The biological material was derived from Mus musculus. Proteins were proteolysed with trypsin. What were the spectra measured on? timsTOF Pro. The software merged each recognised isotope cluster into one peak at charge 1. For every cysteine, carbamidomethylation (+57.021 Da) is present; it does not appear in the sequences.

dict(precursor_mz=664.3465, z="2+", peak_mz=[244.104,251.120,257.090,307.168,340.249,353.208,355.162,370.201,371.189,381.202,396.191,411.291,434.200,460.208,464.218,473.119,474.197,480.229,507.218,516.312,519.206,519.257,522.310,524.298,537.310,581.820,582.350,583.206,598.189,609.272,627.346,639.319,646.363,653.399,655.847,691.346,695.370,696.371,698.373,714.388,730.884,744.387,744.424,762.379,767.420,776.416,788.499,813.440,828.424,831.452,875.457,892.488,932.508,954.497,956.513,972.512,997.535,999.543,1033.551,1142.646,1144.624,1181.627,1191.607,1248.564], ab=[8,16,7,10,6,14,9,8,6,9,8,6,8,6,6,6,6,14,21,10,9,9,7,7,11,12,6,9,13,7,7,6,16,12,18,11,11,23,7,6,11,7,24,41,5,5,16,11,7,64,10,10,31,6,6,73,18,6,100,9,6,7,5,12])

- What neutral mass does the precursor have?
  First m/z − 1.00728, then × 2: 1326.678 Da.

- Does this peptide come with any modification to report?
  No modifications to list.

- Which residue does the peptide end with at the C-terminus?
  R = arginine.

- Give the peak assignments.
  b3 396.191
y4 516.312
y5-H2O 627.346
y6 744.424
y7-H2O 813.440
y7 831.452
y8 932.508
y9 1033.551

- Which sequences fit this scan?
  * FFTTSVEDLLR	near certain, 99%